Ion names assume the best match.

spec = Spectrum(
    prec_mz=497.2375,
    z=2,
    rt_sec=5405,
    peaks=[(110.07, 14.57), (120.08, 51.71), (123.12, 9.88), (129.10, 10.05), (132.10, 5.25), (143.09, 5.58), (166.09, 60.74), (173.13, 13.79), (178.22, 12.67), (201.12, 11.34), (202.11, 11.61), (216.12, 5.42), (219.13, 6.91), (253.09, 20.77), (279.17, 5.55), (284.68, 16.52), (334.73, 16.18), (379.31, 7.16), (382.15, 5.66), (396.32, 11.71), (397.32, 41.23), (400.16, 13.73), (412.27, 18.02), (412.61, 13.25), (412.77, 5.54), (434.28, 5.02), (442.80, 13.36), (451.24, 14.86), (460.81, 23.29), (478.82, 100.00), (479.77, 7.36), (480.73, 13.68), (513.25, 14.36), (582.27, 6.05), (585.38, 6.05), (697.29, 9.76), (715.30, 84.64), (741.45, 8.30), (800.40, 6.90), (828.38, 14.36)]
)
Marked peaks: H immonium at 110.07, F immonium at 120.08, y1 at 166.09, internal-LS-CO at 173.13, internal-LS at 201.12, b2 at 253.09, y2 at 279.17, b3-H2O at 382.15, b3 at 400.16, b4 at 513.25, b5-H2O at 582.27, b6-H2O at 697.29, b6 at 715.30, a7 at 800.40, b7 at 828.38
Proposed peptide: HDFLSDLF, probability 99%
Elemental formula: C47H64N10O14 | Calculated mass: 992.4603 Da | Explained intensity: 46% | Bonds covered: 5 of 7 | Organism: Homo sapiens | Stretches of unproven order: H1-D2, S5-D6

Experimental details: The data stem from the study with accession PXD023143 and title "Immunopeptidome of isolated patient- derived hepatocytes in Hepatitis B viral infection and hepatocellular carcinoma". Sample source (organism): Homo sapiens. Conditions of this sample: extract: HLA-I bound peptides (immunoprecipitation). The peptides under study were measured in the absence of a protease digestion step. Measured on Orbitrap Fusion Lumos (HCD).